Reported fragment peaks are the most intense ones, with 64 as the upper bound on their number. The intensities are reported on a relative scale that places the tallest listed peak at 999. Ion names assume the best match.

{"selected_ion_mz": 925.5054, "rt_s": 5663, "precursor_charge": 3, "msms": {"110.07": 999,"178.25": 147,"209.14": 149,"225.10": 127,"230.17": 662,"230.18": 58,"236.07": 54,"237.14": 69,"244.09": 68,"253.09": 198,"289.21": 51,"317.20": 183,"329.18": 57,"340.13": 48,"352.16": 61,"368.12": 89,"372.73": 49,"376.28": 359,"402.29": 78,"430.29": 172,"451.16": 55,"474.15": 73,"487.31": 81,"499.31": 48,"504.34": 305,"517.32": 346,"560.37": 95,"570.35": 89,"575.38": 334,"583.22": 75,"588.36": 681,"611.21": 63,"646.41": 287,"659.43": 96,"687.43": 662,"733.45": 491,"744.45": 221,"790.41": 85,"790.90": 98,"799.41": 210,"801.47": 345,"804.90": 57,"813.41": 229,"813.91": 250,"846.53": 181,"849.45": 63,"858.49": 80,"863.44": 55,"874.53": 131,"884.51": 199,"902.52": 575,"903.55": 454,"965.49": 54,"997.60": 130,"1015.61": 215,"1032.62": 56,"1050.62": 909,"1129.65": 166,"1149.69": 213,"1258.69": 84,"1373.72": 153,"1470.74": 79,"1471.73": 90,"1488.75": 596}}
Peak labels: 376.28 -> y1 | 504.34 -> y2 | 575.38 -> y3 | 646.41 -> y4 | 733.45 -> y5 | 846.53 -> y6 | 903.55 -> y7 | 1050.62 -> y8 | 1149.69 -> y9 | 317.20 -> b1 | 430.29 -> b2 | 517.32 -> b3 | 588.36 -> b4 | 687.43 -> b5 | 744.45 -> b6 | 801.47 -> b7 | 902.52 -> b8 | 1015.61 -> b9 | 1129.65 -> b10 | 1258.69 -> b11 | 1373.72 -> b12 | 1488.75 -> b13 | 813.41 -> b14^2+ | 487.31 -> y2-17 | 1032.62 -> y8-18 | 499.31 -> b3-18 | 570.35 -> b4-18 | 884.51 -> b8-18 | 997.60 -> b9-18 | 1470.74 -> b13-18 | 1471.73 -> b13-17 | 804.90 -> b14-17^2+ | 289.21 -> a1 | 402.29 -> a2 | 560.37 -> a4 | 659.43 -> a5 | 874.53 -> a8 | 209.14 -> internal-HV-28 | 225.10 -> internal-DH-28 | 237.14 -> internal-HV | 244.09 -> internal-NE | 253.09 -> internal-DH | 329.18 -> internal-TIN | 352.16 -> internal-DHV | 368.12 -> internal-DDH | 474.15 -> internal-NEDD | 110.07 -> immonium H | 230.17 -> cleaved tag | 813.91 -> b14^2+ isotope
Putative peptide: [TMT6plex]-SLSAVGGTINEDDHVFGLSAAQK[TMT6plex]
Confidence in the match: secure, 99%
Other candidates: none
Mods: a TMT 6/10/11-plex tag on the N-terminus and a TMT 6/10/11-plex tag on K23
Elemental formula: C115[13C]8H198N30[15N]2O40
Mass error: +10.5 ppm
Explained intensity: 91%
Cleavages seen: 22 of 22
From protein: Aconitate hydratase domain protein (Dhaf_1133, B8FZW9)
Protein positions: 113-135
Residues whose order the peaks leave open: none

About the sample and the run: Species: Desulfitobacterium hafniense DCB-2. Conditions of this sample: strain: DCB-2; material: cells; extract: OFF-Gel peptide fraction; fraction: 02. The sample was digested using trypsin. How were the spectra acquired? On Orbitrap Fusion Lumos, using HCD.